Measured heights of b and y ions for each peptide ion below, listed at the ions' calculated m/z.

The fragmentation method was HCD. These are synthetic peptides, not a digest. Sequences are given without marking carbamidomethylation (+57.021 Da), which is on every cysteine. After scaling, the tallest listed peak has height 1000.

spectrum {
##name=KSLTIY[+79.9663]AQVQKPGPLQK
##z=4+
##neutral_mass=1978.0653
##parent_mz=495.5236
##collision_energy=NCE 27
Product m/z  Relative intensity  assignment
147.113  120  y1+
216.134  40  b2+
275.171  30  y2+
320.195  90  y6++
329.218  80  b3+
332.206  40  y9+++
384.242  130  y7++
393.694  410  b6++
429.212  110  b7++
430.266  590  b4+
448.272  240  y8++
485.308  90  y4+
497.806  970  y9++
517.276  190  y13+++
542.330  70  y5+
543.350  830  b5+
550.959  100  y14+++
561.835  560  y10++
597.354  660  y11++
606.805  230  b10++
639.382  1000  y6+
718.869  870  y12++
719.379  780  b12++
767.477  220  y7+
775.411  60  y13++
786.380  390  b6+
857.417  220  b7+
895.536  120  y8+
985.475  170  b8+
994.604  80  y9+
}

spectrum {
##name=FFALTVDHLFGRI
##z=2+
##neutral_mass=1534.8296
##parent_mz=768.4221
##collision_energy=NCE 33
Product m/z  Relative intensity  assignment
288.203  20  y2+
295.144  990  b2+
345.224  140  y3+
366.181  970  b3+
371.722  60  y6++
429.235  80  y7++
478.769  70  y8++
479.265  60  b4+
492.293  320  y4+
529.293  250  y9++
580.313  50  b5+
585.835  240  y10++
605.377  210  y5+
621.354  400  y11++
679.381  20  b6+
694.888  200  y12++
702.875  50  b12++
742.436  730  y6+
794.408  20  b7+
857.463  590  y7+
931.467  50  b8+
956.531  470  y8+
1044.551  40  b9+
1057.579  1000  y9+
1170.663  380  y10+
1191.620  40  b10+
1241.700  530  y11+
1388.769  40  y12+
}

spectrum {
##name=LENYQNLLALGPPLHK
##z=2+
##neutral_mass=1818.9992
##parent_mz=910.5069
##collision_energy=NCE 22
Product m/z  Relative intensity  assignment
147.113  30  y1+
284.172  80  y2+
357.177  90  b3+
494.309  30  y4+
520.240  80  b4+
591.361  470  y5+
648.383  1000  y6+
732.422  40  y13++
761.467  400  y7+
762.342  40  b6+
789.444  490  y14++
832.504  490  y8+
837.454  120  b15++
853.965  100  y15++
875.426  210  b7+
945.588  410  y9+
988.510  170  b8+
1058.672  150  y10+
1059.547  200  b9+
1229.652  220  b11+
1300.774  170  y12+
1463.837  30  y13+
1673.901  30  b15+
}

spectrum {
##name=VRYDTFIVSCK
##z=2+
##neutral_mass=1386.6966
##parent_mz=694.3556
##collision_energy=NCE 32
Product m/z  Relative intensity  assignment
147.113  343  y1+
256.177  29  b2+
307.143  743  y2+
391.695  29  b6++
394.175  943  y3+
448.237  57  b7++
493.244  314  y4+
497.771  29  b8++
534.267  286  b4+
606.328  86  y5+
635.315  114  b5+
782.383  657  b6+
854.444  86  y7+
895.467  1000  b7+
994.536  657  b8+
1081.568  371  b9+
1132.534  86  y9+
1241.598  114  b10+
}

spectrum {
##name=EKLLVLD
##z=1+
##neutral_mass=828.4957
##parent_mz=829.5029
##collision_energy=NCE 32
Product m/z  Relative intensity  assignment
247.129  230  y2+
258.145  530  b2+
371.229  1000  b3+
484.313  640  b4+
583.381  850  b5+
696.465  410  b6+
}

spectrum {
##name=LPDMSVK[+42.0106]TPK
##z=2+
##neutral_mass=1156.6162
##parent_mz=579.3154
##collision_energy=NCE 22
Product m/z  Relative intensity  assignment
211.144  80  b2+
244.166  60  y2+
326.171  50  b3+
345.213  50  y3+
457.212  40  b4+
474.247  20  y8++
515.319  50  y4+
522.773  1000  y9++
544.244  20  b5+
614.387  40  y5+
643.312  20  b6+
701.419  140  y6+
813.417  30  b7+
832.460  70  y7+
914.465  30  b8+
947.487  200  y8+
1044.539  60  y9+
}

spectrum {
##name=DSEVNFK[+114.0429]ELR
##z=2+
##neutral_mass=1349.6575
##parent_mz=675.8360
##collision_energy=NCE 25
Product m/z  Relative intensity  assignment
175.119  180  y1+
203.066  130  b2+
288.203  220  y2+
332.109  740  b3+
403.730  20  y5++
417.246  270  y3+
431.177  280  b4+
460.751  90  y6++
510.285  250  y7++
545.220  80  b5+
574.807  210  y8++
618.323  150  y9++
659.383  380  y4+
692.289  110  b6+
806.452  360  y5+
920.495  1000  y6+
934.427  40  b7+
1019.563  310  y7+
1063.469  40  b8+
1148.606  60  y8+
1176.553  40  b9+
}

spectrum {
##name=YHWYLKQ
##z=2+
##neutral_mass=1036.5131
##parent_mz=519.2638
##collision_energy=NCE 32
Product m/z  Relative intensity  assignment
147.076  520  y1+
275.171  320  y2+
301.130  1000  b2+
388.255  130  y3+
437.732  290  y6++
446.229  20  b6++
487.209  520  b3+
551.319  110  y4+
650.272  180  b4+
737.398  300  y5+
763.356  90  b5+
874.457  20  y6+
891.451  20  b6+
}

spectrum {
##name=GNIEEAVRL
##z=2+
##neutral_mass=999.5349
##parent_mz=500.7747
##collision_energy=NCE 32
Product m/z  Relative intensity  assignment
172.072  440  b2+
285.156  80  b3+
288.203  100  y2+
387.271  90  y3+
414.198  10  b4+
458.309  290  y4+
587.351  730  y5+
716.394  1000  y6+
829.478  230  y7+
}

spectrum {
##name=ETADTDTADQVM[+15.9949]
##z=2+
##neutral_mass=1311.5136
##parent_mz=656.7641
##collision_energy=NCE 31
Product m/z  Relative intensity  assignment
166.053  1000  y1+
231.098  50  b2+
265.122  410  y2+
302.135  20  b3+
393.180  30  y3+
417.162  40  b4+
508.207  60  y4+
518.209  20  b5+
579.244  30  y5+
633.236  50  b6+
734.284  50  b7+
805.321  40  b8+
920.348  50  b9+
1048.406  50  b10+
1147.475  30  b11+
}

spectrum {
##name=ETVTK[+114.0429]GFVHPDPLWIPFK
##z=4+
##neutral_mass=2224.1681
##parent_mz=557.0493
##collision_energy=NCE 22
Product m/z  Relative intensity  assignment
147.113  50  y1+
196.121  100  y3++
231.098  30  b2+
252.663  60  y4++
294.181  40  y2+
330.166  20  b3+
345.702  150  y5++
391.234  1000  y3+
431.214  20  b4+
450.252  10  y11+++
450.771  70  y7++
474.905  30  b12+++
504.318  300  y4+
556.811  600  y9++
574.626  40  b14+++
598.995  150  y14+++
632.677  110  y15+++
663.328  110  b11++
665.700  90  y16+++
674.874  40  y11++
690.397  680  y5+
699.382  40  y17+++
711.854  270  b12++
748.408  60  y12++
768.396  340  b13++
776.919  190  y13++
861.436  290  b14++
900.534  40  y7+
}

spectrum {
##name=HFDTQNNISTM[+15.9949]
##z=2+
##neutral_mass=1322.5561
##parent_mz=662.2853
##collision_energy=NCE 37
Product m/z  Relative intensity  assignment
166.053  1000  y1+
267.101  500  y2+
285.135  40  b2+
354.133  120  y3+
400.162  40  b3+
429.180  30  b7++
501.209  200  b4+
629.268  160  b5+
743.311  170  b6+
857.354  320  b7+
970.438  80  b8+
}